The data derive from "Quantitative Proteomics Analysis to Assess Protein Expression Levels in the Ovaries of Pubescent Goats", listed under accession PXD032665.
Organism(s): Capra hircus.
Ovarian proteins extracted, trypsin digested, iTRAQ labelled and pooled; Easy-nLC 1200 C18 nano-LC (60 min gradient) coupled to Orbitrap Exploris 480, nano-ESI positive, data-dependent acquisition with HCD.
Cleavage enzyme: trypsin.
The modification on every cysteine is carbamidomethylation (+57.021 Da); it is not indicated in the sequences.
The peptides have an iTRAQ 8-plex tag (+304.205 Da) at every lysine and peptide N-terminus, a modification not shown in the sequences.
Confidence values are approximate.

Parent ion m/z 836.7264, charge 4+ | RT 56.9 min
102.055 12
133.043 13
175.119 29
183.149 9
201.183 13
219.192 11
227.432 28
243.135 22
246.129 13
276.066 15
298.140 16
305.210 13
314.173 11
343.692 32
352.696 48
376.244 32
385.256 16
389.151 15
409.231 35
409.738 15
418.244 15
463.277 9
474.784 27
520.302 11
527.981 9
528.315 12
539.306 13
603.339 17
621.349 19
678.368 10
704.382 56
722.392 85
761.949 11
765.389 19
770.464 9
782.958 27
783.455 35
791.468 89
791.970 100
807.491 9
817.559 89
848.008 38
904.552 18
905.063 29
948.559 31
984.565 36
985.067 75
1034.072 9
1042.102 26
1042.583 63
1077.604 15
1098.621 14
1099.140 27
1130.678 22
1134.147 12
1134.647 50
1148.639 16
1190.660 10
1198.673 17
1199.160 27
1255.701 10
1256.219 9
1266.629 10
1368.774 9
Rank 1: ASGTTLLEALDCILPPTRPTDKPLR
Estimated confidence: 0.99
Modifications: only the fixed ones
Chemical formula: C133[13C]14H251N39[15N]2O44S
Precursor error: -0.9 ppm
Matched intensity: 61%
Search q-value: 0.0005
Observed mass: 3342.876 Da
Order not fixed by the main ion series: L10-D11, P15-R18, P19-D21, P23-L24
Peaks accounted for: y1 at 175.119, y3 at 385.256, y4 at 817.559, y7 at 1130.678, y11^2 at 791.468, y11^3 at 527.981, y12^2 at 848.008, y13^2 at 904.552, y14^2 at 984.565, y16^2 at 1098.621, y17^2 at 1134.147, y18^2 at 1198.673, b1 at 376.244, b2 at 463.277, b3 at 520.302, b4 at 621.349, b5 at 722.392, b7 at 948.559, b8 at 1077.604, b9 at 1148.639, y11-NH3^2 at 782.958, b4-H2O at 603.339, b5-H2O at 704.382, internal-LE at 243.135, internal-DC at 276.066, imm E at 102.055, imm C(cam) at 133.043, tag ion at 305.210, y11^3 isotope at 528.315, y11-NH3^2 isotope at 783.455, y11^2 isotope at 791.970, y14^2 isotope at 985.067